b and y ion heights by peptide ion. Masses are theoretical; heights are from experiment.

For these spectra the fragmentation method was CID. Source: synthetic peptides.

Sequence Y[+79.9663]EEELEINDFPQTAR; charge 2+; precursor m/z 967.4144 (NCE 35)
347.2037=50 y(3)
373.0795=80 b(2)
475.2623=40 y(4)
502.1221=60 b(3)
531.2723=30 y(9)^2
572.3151=1000 y(5)
595.7936=40 y(10)^2
631.1647=120 b(4)
652.3357=20 y(11)^2
716.8570=20 y(12)^2
719.3835=350 y(6)
744.2488=150 b(5)
781.3783=100 y(13)^2
834.4105=250 y(7)
845.8996=40 y(14)^2
873.2914=370 b(6)
948.4534=780 y(8)
986.3754=220 b(7)
1061.5375=580 y(9)
1100.4183=60 b(8)
1190.5801=540 y(10)
1215.4453=240 b(9)
1303.6641=210 y(11)
1362.5137=600 b(10)
1432.7067=50 y(12)
1459.5665=40 b(11)
1587.6251=30 b(12)
1688.6727=50 b(13)
1759.7098=60 b(14)

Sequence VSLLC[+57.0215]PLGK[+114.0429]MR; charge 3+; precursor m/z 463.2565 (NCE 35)
175.1190=40 y(1)
187.1077=170 b(2)
274.6523=70 y(3)^2
300.1918=50 b(3)
303.1630=50 y(4)^2
306.1594=60 y(2)
359.7051=40 y(5)^2
408.2314=240 y(6)^2
413.2758=90 b(4)
488.2468=430 y(7)^2
541.8050=30 b(9)^2
544.7888=330 y(8)^2
548.2973=50 y(3)
573.3065=200 b(5)
601.3308=1000 y(9)^2
605.3188=360 y(4)
607.3252=60 b(10)^2
644.8469=670 y(10)^2
670.3593=90 b(6)
718.4028=20 y(5)
783.4433=10 b(7)
815.4556=220 y(6)
975.4863=20 y(7)

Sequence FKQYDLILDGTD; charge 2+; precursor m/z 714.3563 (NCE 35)
235.0925=20 y(2)
276.1707=40 b(2)
292.1139=40 y(3)
404.2292=40 b(3)
407.1409=80 y(4)
511.2895=10 b(8)^2
520.2249=620 y(5)
567.2925=130 b(4)
568.8030=70 b(9)^2
597.3137=50 b(10)^2
633.3090=470 y(6)
640.8221=40 y(11)^2
647.8375=190 b(11)^2
682.3195=280 b(5)
746.3931=130 y(7)
795.4036=350 b(6)
861.4200=80 y(8)
908.4876=1000 b(7)
1021.5717=500 b(8)
1024.4833=40 y(9)
1136.5986=260 b(9)
1152.5419=110 y(10)
1193.6201=60 b(10)

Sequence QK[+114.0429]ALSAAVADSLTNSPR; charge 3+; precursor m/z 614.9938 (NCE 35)
175.1190=10 y(1)
272.1717=340 y(2)
287.6508=10 y(5)^2
357.2007=40 b(6)^2
359.2037=390 y(3)
371.2037=40 b(2)
387.7089=30 y(7)^2
392.7192=140 b(7)^2
442.2408=610 b(3)
445.2223=70 y(8)^2
473.2467=420 y(4)
477.7720=410 b(9)^2
480.7409=100 y(9)^2
530.2751=90 y(10)^2
535.2855=250 b(10)^2
555.3250=80 b(4)
565.7936=70 y(11)^2
574.2944=1000 y(5)
578.8015=570 b(11)^2
601.3122=180 y(12)^2
635.3435=440 b(12)^2
642.3569=30 b(5)
644.8282=30 y(13)^2
685.8674=630 b(13)^2
687.3784=290 y(6)
713.3940=110 b(6)
736.8888=70 y(15)^2
742.8888=300 b(14)^2
774.4105=190 y(7)
784.4312=200 b(7)
786.4048=700 b(15)^2
834.9312=100 b(16)^2
857.9578=70 y(16)^2
883.4996=130 b(8)
889.4374=290 y(8)
954.5367=40 b(9)
960.4745=140 y(9)
1059.5430=10 y(10)
1069.5636=30 b(10)

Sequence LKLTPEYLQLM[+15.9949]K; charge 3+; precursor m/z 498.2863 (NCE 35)
147.1128=169 y(1)
178.1388=13 b(3)^2
204.1198=13 y(3)^2
242.1863=104 b(2)
268.1490=65 y(4)^2
277.1891=65 b(5)^2
294.1482=117 y(2)
324.6911=338 y(5)^2
341.7103=273 b(6)^2
355.2704=65 b(3)
406.2227=584 y(6)^2
407.2323=390 y(3)
423.2420=493 b(7)^2
456.3181=390 b(4)
470.7440=403 y(7)^2
479.7840=520 b(8)^2
519.2704=714 y(8)^2
535.2908=1000 y(4)
543.8134=325 b(9)^2
569.7943=91 y(9)^2
600.3553=325 b(10)^2
626.3363=182 y(10)^2
648.3749=480 y(5)
673.8730=468 b(11)^2
682.4134=364 b(6)
811.4382=234 y(6)
845.4767=299 b(7)
958.5608=52 b(8)